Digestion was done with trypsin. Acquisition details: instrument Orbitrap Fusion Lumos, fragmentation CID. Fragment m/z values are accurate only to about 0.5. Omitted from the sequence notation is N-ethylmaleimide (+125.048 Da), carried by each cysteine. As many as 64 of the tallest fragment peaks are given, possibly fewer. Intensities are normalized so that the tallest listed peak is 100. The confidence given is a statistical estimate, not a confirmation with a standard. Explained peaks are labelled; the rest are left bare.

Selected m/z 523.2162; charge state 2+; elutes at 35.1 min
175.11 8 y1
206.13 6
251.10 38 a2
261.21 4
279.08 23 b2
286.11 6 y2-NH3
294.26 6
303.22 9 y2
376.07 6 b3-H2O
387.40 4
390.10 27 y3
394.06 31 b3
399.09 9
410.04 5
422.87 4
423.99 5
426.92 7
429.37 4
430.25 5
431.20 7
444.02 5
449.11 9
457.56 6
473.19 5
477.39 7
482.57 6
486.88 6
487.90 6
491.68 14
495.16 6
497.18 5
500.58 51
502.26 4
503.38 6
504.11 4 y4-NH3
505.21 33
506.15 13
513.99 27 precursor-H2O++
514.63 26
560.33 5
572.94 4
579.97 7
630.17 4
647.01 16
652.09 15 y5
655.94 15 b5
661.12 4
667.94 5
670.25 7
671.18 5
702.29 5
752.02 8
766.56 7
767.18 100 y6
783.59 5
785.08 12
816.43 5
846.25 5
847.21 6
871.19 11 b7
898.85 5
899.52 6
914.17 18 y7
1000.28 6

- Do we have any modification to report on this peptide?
  None to report.

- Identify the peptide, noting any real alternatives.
  MFDMMSQR 0.99